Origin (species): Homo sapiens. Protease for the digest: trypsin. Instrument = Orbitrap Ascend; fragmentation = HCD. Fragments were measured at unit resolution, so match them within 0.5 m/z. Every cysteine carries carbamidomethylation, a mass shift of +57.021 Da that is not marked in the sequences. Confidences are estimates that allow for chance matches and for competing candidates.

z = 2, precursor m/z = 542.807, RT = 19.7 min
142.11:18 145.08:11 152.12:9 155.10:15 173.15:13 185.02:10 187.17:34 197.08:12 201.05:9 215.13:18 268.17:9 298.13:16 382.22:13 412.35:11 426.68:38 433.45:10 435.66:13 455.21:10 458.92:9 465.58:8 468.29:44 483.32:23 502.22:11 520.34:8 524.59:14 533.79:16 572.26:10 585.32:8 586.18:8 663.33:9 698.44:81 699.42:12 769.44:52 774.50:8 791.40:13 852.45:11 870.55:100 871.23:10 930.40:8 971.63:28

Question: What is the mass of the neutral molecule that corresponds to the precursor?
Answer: It is 1083.599 Da, since (m/z − 1.00728) × 2 gives that value.

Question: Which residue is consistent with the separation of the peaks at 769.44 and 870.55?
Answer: A gap of 101.11 fits threonine (T), residue mass 101.05.

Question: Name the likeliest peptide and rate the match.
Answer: LTTASQTNIK(+8) (99%)

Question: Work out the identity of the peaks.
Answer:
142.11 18 unassigned
145.08 11 unassigned
152.12 9 unassigned
155.10 15 y1
173.15 13 unassigned
185.02 10 unassigned
187.17 34 a2
197.08 12 b2-18
201.05 9 unassigned
215.13 18 b2
268.17 9 y2
298.13 16 b3-18
382.22 13 y3
412.35 11 unassigned
426.68 38 unassigned
433.45 10 unassigned
435.66 13 y8^2
455.21 10 unassigned
458.92 9 unassigned
465.58 8 unassigned
468.29 44 unassigned
483.32 23 y4
502.22 11 unassigned
520.34 8 unassigned
524.59 14 unassigned
533.79 16 precursor-18^2
572.26 10 unassigned
585.32 8 b6-17
586.18 8 unassigned
663.33 9 unassigned
698.44 81 y6
699.42 12 y6 13C
769.44 52 y7
774.50 8 unassigned
791.40 13 unassigned
852.45 11 y8-18
870.55 100 y8
871.23 10 unassigned
930.40 8 b9
971.63 28 y9

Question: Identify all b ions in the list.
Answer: b2 and b9.

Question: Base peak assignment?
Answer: m/z 870.55 = y8; the last 8 residues (TASQTNIK), charge 1+.

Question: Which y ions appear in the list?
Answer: y1, y2, y3, y4, y6, y7, y8 and y9.

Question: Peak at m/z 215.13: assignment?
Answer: The signal at m/z 215.13 corresponds to b2, namely the first 2 residues (LT), charge 1+.